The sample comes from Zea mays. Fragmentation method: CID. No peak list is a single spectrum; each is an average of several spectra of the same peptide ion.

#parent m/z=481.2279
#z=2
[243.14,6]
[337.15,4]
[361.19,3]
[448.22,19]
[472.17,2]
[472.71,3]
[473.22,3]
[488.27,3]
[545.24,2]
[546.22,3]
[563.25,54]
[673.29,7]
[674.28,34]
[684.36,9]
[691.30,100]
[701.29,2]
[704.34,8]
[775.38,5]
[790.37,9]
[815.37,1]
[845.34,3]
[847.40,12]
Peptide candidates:
  GGGVQDSWR (prob. 99%)
Chemical formula: C40H60N14O14 | Bond coverage: 6 of 8 | Protein's organism: Zea mays | Residues the ladder does not order: W8-R9
Annotated peaks: 361.19 (y2), 448.22 (y3), 563.25 (y4), 691.30 (y5), 790.37 (y6), 847.40 (y7), 545.24 (y4-H2O), 546.22 (y4-NH3), 673.29 (y5-H2O), 674.28 (y5-NH3), 337.15 (y5-H2O^2+)